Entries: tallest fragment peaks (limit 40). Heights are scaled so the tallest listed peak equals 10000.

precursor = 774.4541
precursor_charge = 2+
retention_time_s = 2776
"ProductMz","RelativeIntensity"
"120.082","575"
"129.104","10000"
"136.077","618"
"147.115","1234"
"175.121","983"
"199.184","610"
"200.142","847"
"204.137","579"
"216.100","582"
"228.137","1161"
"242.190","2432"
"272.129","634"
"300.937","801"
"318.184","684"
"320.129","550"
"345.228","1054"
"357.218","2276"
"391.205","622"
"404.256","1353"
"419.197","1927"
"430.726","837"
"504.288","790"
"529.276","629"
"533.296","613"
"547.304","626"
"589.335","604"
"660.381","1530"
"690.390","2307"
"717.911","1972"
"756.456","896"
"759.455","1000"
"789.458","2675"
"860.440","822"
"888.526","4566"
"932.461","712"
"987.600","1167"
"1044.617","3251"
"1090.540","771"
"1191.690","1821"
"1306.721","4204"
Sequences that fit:
* LKDFGVVVTNASGLK | 99%
PTMs: none | Theoretical neutral mass: 1546.8719 Da | Precursor error: +14.0 ppm | Explained intensity: 77% | Bond coverage: 11 of 14 | Measured neutral mass: 1546.894 Da | Residues whose order the peaks leave open: N10-A11, S12-L14
Annotation: [(120.08, "immonium F"), (129.10, "y1-H2O"), (147.12, "y1"), (216.10, "TN internal"), (242.19, "b2"), (320.13, "DFG internal"), (357.22, "b3"), (391.21, "KDF internal"), (404.26, "y4"), (419.20, "DFGV internal"), (504.29, "b4"), (589.34, "y6"), (660.38, "b6"), (690.39, "y7"), (717.91, "y14++"), (759.46, "b7"), (789.46, "y8"), (888.53, "y9"), (987.60, "y10"), (1044.62, "y11"), (1191.69, "y12"), (1306.72, "y13")]

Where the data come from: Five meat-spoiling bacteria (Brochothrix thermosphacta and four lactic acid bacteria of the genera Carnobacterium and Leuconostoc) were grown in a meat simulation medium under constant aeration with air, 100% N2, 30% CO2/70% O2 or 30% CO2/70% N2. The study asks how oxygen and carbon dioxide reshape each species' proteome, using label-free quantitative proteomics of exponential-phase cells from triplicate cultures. Conditions of this sample: material: bacterial cells; medium: meat simulation medium; time: exponential growth phase. The sample was digested using trypsin. The spectra come from Q Exactive HF-X, and fragmentation was by HCD.